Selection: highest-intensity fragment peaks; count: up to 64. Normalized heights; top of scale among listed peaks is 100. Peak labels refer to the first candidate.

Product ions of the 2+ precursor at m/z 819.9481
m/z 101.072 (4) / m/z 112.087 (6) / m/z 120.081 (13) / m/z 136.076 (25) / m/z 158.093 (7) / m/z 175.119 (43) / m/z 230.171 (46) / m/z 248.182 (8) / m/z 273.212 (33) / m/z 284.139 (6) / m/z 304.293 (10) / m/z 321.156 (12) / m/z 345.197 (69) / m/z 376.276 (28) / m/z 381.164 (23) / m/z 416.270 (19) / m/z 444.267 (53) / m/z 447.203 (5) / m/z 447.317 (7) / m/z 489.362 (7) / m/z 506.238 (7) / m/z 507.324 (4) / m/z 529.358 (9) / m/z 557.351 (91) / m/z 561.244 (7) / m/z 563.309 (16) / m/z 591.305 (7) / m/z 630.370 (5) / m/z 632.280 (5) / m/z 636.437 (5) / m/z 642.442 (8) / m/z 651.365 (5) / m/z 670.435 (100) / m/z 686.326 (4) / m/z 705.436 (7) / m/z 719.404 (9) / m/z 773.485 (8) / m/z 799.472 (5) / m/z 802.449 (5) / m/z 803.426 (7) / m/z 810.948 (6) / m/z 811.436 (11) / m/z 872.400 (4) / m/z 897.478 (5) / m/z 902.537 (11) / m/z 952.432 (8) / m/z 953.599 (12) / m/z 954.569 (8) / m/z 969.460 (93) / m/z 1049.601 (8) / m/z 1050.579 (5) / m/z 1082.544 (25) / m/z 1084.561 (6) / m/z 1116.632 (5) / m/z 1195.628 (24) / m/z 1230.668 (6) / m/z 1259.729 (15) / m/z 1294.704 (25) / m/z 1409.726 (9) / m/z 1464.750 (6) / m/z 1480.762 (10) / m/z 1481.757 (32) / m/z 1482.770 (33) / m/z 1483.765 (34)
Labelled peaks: 175.119 y_1+, 686.326 y_5+, 872.400 y_6+, 969.460 y_7+, 1082.544 y_8+, 1195.628 y_9+, 1294.704 y_10+, 345.197 b_1+, 444.267 b_2+, 557.351 b_3+, 670.435 b_4+, 1116.632 b_7+, 1230.668 b_8+, 158.093 y_1-NH3+, 321.156 y_2-NH3+, 506.238 y_4-NH3+, 952.432 y_7-NH3+, 416.270 a_2+, 529.358 a_3+, 642.442 a_4+, 810.948 precursor-H2O++, 811.436 precursor-NH3++, 284.139 PW internal, 447.203 PWY internal, 561.244 PWYN internal, 632.280 PWYNA internal, 112.087 immonium R-NH3, 136.076 immonium Y, 230.171 intact tag
Leading candidate: [TMT6plex]-DVLLPWYNAYR
Conf.: secure, 99%
Modified residues: a TMT 6/10/11-plex tag on the N-terminus
Chemical formula: C76[13C]4H116N17[15N]O19
Precursor error: +2.9 ppm
Cleavages seen: 9 of 10
From protein: Isoleucine--tRNA ligase, cytoplasmic (Iars1, F1LS86)

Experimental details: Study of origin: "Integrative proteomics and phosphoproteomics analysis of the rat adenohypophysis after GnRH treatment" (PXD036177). The specimen is from Rattus norvegicus. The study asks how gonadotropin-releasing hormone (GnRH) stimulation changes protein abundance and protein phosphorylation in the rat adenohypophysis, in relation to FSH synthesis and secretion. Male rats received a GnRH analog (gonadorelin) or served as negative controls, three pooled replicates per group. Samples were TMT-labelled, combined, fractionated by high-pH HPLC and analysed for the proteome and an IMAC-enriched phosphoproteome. Sample conditions: material: adenohypophysis; multiplexed conditions: negative control and GnRH (gonadorelin) treated. The digest was prepared with trypsin. MS2 spectra: HCD, acquired on Q Exactive HF.